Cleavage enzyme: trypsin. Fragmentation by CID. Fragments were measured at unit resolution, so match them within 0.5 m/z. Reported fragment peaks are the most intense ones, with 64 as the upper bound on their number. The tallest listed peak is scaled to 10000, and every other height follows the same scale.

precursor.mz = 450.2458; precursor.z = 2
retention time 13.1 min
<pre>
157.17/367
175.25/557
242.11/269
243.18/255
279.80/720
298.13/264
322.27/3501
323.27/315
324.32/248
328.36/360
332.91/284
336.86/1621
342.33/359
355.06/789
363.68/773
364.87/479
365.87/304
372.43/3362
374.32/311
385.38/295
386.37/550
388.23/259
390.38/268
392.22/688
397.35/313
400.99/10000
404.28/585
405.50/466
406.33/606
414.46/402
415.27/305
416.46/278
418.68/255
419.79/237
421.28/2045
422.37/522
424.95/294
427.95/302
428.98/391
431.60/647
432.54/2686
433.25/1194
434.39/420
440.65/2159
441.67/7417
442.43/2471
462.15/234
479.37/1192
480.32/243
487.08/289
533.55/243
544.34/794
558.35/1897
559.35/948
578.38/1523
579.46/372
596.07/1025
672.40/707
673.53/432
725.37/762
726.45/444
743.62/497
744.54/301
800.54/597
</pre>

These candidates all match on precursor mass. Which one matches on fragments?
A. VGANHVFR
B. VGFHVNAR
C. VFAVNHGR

A. Counting the matched b and y ions gives 17 for A, 10 for B and 6 for C.

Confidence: firm
Assigned peaks: y1 = 175.25; y2 = 322.27; y3 = 421.28; y4 = 558.35; y5 = 672.40; y5^2 = 336.86; y6^2 = 372.43; y7 = 800.54; y7^2 = 400.99; b4 = 342.33; b5 = 479.37; b6 = 578.38; y3-17 = 404.28; precursor-18^2 = 441.67; y3 isotope = 422.37; b5 isotope = 480.32; b6 isotope = 579.46